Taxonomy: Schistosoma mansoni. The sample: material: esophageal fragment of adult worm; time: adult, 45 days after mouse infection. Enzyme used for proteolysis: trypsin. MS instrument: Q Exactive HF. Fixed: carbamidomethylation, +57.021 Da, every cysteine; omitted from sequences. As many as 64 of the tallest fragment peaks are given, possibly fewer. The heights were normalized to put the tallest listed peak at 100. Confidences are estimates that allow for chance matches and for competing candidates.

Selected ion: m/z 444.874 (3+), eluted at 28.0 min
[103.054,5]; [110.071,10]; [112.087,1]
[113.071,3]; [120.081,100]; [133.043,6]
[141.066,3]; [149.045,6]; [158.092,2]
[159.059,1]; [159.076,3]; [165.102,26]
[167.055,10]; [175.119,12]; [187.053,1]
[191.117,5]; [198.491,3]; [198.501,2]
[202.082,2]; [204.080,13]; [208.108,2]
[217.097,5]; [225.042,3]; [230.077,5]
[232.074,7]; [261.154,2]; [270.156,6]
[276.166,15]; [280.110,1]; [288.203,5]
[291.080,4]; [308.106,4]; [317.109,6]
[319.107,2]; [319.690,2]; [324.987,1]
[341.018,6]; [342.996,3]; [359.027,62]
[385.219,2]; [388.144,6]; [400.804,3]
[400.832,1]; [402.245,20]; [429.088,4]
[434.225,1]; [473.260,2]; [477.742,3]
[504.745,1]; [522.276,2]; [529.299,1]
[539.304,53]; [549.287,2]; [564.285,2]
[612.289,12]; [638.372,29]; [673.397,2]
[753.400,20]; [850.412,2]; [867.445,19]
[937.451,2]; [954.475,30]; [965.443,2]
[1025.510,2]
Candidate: FCASNDVHNIR 0.99
Chemical formula: C55H85N19O18S | Cleavages seen: 9 of 10 | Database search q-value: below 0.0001 | Precursor neutral mass: 1331.600 Da | Order taken from the database: F1-C2
Annotated peaks:
110.07  immonium H
112.09  immonium R-NH3
120.08  immonium F
133.04  immonium C(cam)
141.07  internal AS-H2O
158.09  y1-NH3
159.08  internal AS
175.12  y1
202.08  internal SN
204.08  internal CA-CO
230.08  internal ND
232.07  internal CA
270.16  y4++
280.11  a2
288.20  y2
308.11  b2
317.11  internal SND
319.11  internal CAS
319.69  y5++
385.22  y3-NH3
388.14  internal ASND
402.25  y3
434.23  y7++
477.74  y8++
504.75  y9-NH3++
522.28  y4-NH3
539.30  y4
638.37  y5
753.40  y6
850.41  y7-NH3
867.45  y7
937.45  y8-NH3
954.48  y8
1025.51  y9